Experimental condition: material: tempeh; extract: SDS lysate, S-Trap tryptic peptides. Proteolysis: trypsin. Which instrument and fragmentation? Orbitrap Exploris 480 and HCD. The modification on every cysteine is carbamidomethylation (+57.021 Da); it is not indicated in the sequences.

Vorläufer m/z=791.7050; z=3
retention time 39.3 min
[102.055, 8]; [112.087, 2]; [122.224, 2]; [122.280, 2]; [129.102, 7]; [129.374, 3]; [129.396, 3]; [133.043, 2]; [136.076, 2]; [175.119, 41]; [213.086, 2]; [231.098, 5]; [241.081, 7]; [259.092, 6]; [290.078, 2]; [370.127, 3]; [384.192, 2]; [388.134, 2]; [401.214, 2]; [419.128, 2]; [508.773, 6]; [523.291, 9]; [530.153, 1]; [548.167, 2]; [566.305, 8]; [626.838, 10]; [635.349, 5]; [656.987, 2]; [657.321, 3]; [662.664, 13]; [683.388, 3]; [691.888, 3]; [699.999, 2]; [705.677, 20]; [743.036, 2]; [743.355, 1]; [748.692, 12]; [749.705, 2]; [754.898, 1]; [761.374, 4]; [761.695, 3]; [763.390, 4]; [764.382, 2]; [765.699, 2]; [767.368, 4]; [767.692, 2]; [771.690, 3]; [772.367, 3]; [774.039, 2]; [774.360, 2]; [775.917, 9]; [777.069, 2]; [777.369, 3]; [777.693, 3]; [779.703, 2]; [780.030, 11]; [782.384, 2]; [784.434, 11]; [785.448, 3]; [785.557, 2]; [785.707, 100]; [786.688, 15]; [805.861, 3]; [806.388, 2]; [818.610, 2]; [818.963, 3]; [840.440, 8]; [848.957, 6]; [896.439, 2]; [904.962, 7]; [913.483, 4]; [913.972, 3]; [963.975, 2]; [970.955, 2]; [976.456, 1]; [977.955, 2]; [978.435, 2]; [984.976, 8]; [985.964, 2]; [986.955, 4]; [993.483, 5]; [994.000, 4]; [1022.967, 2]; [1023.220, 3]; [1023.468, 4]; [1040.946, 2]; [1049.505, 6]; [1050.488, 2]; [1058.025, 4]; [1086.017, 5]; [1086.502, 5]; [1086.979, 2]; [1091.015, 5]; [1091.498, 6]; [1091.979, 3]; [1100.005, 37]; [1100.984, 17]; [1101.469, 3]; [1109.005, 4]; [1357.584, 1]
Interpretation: EEECEEGQIPRPRPQHPER
ID confidence: high
Modifications: only the fixed ones; Calculated monoisotopic mass: 2372.0928 Da; Precursor error: +0.2 ppm; Cleavages seen: 12 of 18; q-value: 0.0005; Observed mass: 2372.093 Da; Specificity: one end was not made by the enzyme; Stretches of unproven order: G7-Q8, P10-R11, P12-R13, P14-H16, P17-E18
Fragment ions: 175.119 (y1), 401.214 (y3), 763.390 (y6), 508.773 (y8^2), 635.349 (y10^2), 691.888 (y11^2), 784.434 (y13^2), 848.957 (y14^2), 913.483 (y15^2), 993.483 (y16^2), 662.664 (y16^3), 1058.025 (y17^2), 705.677 (y17^3), 748.692 (y18^3), 259.092 (b2), 388.134 (b3), 548.167 (b4), 1357.584 (b11), 805.861 (b13^2), 986.955 (b16^2), 1100.005 (b18^2), 384.192 (y3-17), 626.838 (y10-17^2), 683.388 (y11-17^2), 775.917 (y13-17^2), 840.440 (y14-17^2), 904.962 (y15-17^2), 984.976 (y16-17^2), 1049.505 (y17-17^2), 241.081 (b2-18), 370.127 (b3-18), 530.153 (b4-18), 977.955 (b16-18^2), 978.435 (b16-17^2), 1091.498 (b18-17^2), 102.055 (a1), 231.098 (a2), 785.707 (p-18^3), 290.078 (EC internal), 112.087 (immonium R-17), 133.043 (immonium C(cam))